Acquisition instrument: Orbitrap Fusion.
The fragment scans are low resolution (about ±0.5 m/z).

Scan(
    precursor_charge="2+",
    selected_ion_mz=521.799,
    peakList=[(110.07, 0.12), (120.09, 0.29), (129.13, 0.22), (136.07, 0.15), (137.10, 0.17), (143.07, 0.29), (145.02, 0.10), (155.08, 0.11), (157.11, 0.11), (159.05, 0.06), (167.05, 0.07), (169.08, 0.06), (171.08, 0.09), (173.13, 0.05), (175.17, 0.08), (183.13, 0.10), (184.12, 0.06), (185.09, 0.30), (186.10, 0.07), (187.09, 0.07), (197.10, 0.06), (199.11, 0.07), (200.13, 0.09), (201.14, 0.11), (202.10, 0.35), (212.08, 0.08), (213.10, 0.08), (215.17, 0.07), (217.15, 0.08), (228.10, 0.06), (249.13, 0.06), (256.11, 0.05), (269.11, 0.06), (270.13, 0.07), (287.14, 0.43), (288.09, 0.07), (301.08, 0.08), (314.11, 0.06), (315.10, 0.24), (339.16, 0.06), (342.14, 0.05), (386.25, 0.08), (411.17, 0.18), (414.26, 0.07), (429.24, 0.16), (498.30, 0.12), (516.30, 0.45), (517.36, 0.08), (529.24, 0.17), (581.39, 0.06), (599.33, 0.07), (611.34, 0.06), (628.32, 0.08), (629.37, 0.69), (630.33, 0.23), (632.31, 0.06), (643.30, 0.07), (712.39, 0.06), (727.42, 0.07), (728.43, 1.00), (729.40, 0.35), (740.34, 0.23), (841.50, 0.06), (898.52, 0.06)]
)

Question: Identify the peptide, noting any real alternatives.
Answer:
1. SGGIVISPFR[Label:13C(6)15N(4)] - very high, 99%

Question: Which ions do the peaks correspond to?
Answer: 120.09 (immonium F); 145.02 (b(2)); 167.05 (y(1)-H2O); 185.09 (y(1)); 202.10 (b(3)); 287.14 (a(4)); 314.11 (y(2)-H2O); 386.25 (a(5)); 411.17 (y(3)-H2O); 414.26 (b(5)); 429.24 (y(3)); 498.30 (y(4)-H2O); 516.30 (y(4)); 517.36 (y(4) M+1); 611.34 (y(5)-H2O); 629.37 (y(5)); 630.33 (y(5) M+1); 728.43 (y(6)); 729.40 (y(6) M+1); 841.50 (y(7)); 898.52 (y(8))

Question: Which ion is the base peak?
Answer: Peak m/z 728.43 -> y(6): the last 6 residues (VISPFR), charge 1+.

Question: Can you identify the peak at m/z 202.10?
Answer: The signal at m/z 202.10 corresponds to b(3), namely the first 3 residues (SGG), charge 1+.

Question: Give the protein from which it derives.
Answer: Coiled-coil domain-containing protein 6 (CCDC6, Q16204), residues 46 to 55.